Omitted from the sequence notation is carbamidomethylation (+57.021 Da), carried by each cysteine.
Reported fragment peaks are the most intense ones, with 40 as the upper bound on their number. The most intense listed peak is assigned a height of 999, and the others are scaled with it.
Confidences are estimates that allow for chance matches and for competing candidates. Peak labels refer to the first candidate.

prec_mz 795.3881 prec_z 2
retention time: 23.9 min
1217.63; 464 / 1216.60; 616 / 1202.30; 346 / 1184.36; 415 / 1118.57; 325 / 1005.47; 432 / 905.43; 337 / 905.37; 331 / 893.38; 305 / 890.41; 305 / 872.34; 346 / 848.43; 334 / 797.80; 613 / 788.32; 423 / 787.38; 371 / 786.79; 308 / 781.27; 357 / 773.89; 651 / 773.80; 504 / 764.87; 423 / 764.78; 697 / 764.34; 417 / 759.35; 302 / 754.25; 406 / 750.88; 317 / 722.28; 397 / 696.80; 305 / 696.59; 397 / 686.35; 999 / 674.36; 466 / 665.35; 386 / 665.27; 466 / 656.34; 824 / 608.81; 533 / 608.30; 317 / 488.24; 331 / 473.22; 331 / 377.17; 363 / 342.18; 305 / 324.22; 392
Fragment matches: y8+ 1005.47; y9+ +L 1118.57; b6+ 686.35; y11-NH3++ 656.34
Peptide call: CTLPLTGK(+43.01)QCVNR
P(correct): 25%
Measured neutral mass: 1588.762 Da

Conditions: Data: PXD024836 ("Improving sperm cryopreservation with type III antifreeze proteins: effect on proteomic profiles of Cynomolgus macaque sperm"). Recorded for this sample: organism: Macaca fascicularis; material: sperm. Digested with trypsin. The spectra were recorded on timsTOF Pro.